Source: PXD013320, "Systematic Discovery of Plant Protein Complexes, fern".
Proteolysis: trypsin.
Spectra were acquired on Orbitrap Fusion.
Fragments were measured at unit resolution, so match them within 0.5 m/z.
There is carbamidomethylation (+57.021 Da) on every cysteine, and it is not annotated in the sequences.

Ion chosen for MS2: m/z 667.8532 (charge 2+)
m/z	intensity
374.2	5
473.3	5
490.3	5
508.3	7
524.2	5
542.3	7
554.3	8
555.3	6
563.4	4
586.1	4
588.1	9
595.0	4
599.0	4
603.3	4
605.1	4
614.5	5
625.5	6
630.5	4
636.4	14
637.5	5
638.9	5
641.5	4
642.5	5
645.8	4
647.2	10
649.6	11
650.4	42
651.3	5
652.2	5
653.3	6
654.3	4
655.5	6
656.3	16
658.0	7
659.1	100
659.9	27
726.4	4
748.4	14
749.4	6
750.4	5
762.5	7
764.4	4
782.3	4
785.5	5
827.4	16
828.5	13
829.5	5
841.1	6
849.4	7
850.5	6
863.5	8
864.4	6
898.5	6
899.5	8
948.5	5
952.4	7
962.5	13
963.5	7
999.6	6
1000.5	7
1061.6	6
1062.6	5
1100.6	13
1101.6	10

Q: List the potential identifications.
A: YATTATTAFLFK
P(correct): 99%

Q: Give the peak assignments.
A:
mz,ion
659.1,prec-H2O^2
827.4,y7
1100.6,y10
1101.6,y10+i
554.3,y4
508.3,b5
999.6,y9
898.5,y8
625.5,y5
490.3,b5-H2O
726.4,y6

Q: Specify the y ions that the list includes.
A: y4, y5, y6, y7, y8, y9 and y10.